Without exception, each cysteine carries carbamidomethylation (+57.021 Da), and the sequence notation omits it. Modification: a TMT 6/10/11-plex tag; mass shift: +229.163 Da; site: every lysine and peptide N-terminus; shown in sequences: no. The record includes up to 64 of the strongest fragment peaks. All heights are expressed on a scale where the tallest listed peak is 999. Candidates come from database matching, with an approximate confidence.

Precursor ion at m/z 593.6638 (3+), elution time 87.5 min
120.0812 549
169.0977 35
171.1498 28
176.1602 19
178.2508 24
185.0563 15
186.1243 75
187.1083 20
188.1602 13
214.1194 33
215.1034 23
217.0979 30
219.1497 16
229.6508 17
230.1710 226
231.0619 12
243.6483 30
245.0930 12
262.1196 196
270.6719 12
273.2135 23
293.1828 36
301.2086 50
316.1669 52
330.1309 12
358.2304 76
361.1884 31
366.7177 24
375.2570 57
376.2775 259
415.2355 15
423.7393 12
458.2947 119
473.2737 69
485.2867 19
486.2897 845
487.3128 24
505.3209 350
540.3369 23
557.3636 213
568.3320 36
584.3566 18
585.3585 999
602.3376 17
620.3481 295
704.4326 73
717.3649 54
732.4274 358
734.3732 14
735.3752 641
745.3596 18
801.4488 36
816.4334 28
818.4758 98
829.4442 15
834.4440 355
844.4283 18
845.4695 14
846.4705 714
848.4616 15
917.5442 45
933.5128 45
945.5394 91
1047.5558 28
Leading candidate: AGQVFNVVDDEK
Probability: 99%
Mods: only the fixed ones
Molecular formula: C73[13C]8H129N17[15N]2O25
Bond coverage: 11 of 11
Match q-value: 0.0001
Protein match: Translation initiation factor IF-2 (infB, Q24UI6)
Neutral mass: 1777.970 Da
Fragment annotation: 376.2775 = y1; 505.3209 = y2; 620.3481 = y3; 735.3752 = y4; 834.4440 = y5; 933.5128 = y6; 1047.5558 = y7; 301.2086 = b1; 358.2304 = b2; 486.2897 = b3; 585.3585 = b4; 732.4274 = b5; 846.4705 = b6; 945.5394 = b7; 487.3128 = y2-H2O; 602.3376 = y3-H2O; 717.3649 = y4-H2O; 816.4334 = y5-H2O; 568.3320 = b4-NH3; 829.4442 = b6-NH3; 273.2135 = a1; 458.2947 = a3; 557.3636 = a4; 704.4326 = a5; 818.4758 = a6; 917.5442 = a7; 186.1243 = int(NV-CO); 187.1083 = int(VD-CO); 214.1194 = int(NV); 215.1034 = int(VD); 231.0619 = int(DD); 262.1196 = int(FN); 330.1309 = int(VDD); 361.1884 = int(VFN); 120.0812 = imm(F); 230.1710 = intact tag

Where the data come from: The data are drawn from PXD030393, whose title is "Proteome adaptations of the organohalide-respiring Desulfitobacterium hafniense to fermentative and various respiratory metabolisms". The sample was sourced from Desulfitobacterium hafniense DCB-2. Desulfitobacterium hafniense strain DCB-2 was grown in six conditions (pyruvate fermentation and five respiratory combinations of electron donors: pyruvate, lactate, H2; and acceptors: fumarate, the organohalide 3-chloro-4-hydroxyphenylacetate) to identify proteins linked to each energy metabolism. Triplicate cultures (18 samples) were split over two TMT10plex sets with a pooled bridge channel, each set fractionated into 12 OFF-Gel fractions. Sample details: strain: DCB-2; material: cells; extract: OFF-Gel peptide fraction; fraction: 01. enzyme=trypsin. These are HCD spectra acquired on Orbitrap Fusion Lumos.